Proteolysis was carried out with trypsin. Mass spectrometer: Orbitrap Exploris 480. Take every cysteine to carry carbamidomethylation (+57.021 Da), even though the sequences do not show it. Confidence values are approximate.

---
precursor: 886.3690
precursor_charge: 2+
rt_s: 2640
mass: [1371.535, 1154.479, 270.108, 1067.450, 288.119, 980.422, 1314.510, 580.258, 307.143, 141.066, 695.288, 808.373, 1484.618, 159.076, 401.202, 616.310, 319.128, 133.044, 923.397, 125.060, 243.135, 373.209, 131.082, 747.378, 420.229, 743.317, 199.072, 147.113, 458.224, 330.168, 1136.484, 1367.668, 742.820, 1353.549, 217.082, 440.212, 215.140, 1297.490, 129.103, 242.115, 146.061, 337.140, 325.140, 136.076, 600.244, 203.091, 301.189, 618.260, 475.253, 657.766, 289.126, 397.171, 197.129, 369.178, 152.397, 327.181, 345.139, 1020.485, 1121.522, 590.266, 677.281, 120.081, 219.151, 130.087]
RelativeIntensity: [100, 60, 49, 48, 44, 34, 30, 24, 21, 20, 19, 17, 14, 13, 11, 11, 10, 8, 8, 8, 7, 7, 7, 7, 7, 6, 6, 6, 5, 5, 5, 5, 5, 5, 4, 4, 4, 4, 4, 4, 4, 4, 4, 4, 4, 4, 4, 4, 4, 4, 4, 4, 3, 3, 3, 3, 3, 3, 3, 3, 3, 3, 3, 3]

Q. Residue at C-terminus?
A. Lysine (K).

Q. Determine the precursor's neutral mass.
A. The m/z less the proton mass (1.00728), all multiplied by 2, is 1770.723 Da.

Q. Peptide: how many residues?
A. Residues: 16.

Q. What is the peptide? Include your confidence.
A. ASELGCSSGDLDCLCK
How sure: 0.99

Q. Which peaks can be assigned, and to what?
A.
y1: 147.113
y2: 307.143
y3: 420.229
y4: 580.258
y5: 695.288
y6: 808.373
y7: 923.397
y8: 980.422
y9: 1067.450
y10: 1154.479
y11: 1314.510
y11^2: 657.766
y12: 1371.535
y13: 1484.618
y13^2: 742.820
b2: 159.076
b3: 288.119
b4: 401.202
b5: 458.224
b6: 618.260
y1-H2O: 129.103
y1-NH3: 130.087
y5-H2O: 677.281
y10-H2O: 1136.484
y11-NH3: 1297.490
b2-H2O: 141.066
b3-H2O: 270.108
b5-H2O: 440.212
b6-H2O: 600.244
a2: 131.082
a4: 373.209
SE-H2O internal: 199.072
EL-CO internal: 215.140
SE internal: 217.082
EL internal: 243.135
SEL internal: 330.168
imm C(cam): 133.044
y13^2 13C: 743.317

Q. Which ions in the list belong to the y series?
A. y1, y2, y3, y4, y5, y6, y7, y8, y9, y10, y11, y12 and y13.

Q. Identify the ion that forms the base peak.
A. That peak, m/z 1371.535, is y12: the last 12 residues (GCSSGDLDCLCK), charge 1+.